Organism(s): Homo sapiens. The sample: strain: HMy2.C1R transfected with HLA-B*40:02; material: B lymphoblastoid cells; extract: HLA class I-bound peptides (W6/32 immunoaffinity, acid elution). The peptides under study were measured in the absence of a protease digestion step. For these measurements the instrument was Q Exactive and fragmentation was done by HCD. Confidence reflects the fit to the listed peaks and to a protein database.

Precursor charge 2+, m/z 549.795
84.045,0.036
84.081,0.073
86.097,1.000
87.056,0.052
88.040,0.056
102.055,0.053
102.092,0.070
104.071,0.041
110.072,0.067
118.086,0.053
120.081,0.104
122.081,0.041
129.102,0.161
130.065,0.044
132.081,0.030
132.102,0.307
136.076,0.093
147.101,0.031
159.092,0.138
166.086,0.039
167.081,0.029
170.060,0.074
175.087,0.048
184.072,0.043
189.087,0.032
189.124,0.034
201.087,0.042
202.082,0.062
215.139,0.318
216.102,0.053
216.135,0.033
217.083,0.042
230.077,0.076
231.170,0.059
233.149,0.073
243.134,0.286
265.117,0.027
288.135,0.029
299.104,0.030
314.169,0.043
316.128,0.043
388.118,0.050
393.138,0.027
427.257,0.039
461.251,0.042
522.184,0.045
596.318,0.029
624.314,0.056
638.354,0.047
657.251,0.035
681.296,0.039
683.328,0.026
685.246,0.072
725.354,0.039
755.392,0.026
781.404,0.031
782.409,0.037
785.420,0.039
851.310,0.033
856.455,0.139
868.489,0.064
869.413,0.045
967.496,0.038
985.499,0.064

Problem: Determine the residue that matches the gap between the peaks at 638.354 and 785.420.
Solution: The separation is 147.066, consistent with phenylalanine (F) at residue mass 147.068.

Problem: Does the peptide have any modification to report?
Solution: No, there is none to report.

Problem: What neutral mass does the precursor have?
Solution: In daltons, 1097.575, from (m/z − 1.00728) × 2.

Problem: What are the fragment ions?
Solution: {"84.045": "E-H2O immonium", "84.081": "K-NH3 immonium", "86.097": "L/I immonium", "87.056": "N immonium", "102.055": "E immonium", "120.081": "F immonium", "132.102": "y1", "136.076": "Y immonium", "201.087": "EA internal", "215.139": "a2", "233.149": "y2", "243.134": "b2", "265.117": "YT internal", "314.169": "b3", "461.251": "AFKN internal", "638.354": "y5", "785.420": "y6", "856.455": "y7", "967.496": "b8", "985.499": "y8"}

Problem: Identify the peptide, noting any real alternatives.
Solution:
1. IEAFKNYTL, 99%

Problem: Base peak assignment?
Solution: Assignment for m/z 86.097: L/I immonium, i.e. the immonium ion of leucine or isoleucine.

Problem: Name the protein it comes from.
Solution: Dihydrolipoyllysine-residue acetyltransferase component of pyruvate dehydrogenase complex, mitochondrial (DLAT, P10515), residues 173 to 181.

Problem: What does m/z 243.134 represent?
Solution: Ion b2 is the peak at m/z 243.134: the first 2 residues (IE), charge 1+.